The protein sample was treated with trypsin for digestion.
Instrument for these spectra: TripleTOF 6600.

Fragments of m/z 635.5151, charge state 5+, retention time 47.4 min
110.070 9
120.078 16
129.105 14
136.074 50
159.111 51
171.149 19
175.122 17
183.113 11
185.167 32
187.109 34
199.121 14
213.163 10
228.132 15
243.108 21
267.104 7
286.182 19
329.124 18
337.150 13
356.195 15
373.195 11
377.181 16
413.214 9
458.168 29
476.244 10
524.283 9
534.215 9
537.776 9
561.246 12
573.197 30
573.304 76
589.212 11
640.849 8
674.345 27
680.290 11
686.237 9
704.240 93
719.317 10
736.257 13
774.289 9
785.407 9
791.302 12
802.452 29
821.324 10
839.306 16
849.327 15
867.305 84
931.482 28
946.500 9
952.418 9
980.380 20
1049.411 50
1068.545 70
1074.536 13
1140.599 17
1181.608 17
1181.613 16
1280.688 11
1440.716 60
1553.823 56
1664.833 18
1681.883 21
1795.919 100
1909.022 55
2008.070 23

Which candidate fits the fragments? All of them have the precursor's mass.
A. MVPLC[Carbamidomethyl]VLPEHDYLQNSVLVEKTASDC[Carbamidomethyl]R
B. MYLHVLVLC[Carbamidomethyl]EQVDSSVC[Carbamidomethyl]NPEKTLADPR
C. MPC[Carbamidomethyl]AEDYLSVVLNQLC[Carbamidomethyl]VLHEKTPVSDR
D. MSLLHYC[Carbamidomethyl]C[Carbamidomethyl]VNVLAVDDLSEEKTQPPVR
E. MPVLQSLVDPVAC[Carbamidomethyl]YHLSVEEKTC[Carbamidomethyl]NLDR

Best fit: C
The counts of b and y ions that match are 1 for A, 2 for B, 21 for C, 2 for D and 1 for E.

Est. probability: 0.99
Fragment assignments:
1795.919,y15
704.240,b6
867.305,b7
573.304,y5
1068.545,y9
1440.716,y12
1553.823,y13
1909.022,y16
136.074,immonium Y
1049.411,b9-H2O
187.109,internal SV
573.197,internal PC[Carbamidomethyl]AED
802.452,y7
931.482,y8
674.345,y6
2008.070,y17
243.108,internal NQ
1681.883,y14
980.380,b8
1664.833,y14-NH3
175.122,y1
839.306,a7
377.181,y3
1181.613,y10
356.195,internal LNQ
1280.688,y11
589.212,b5
476.244,y4
110.070,immonium H
686.237,b6-H2O
785.407,y7-NH3
946.500,y16-NH3²⁺
640.849,y11²⁺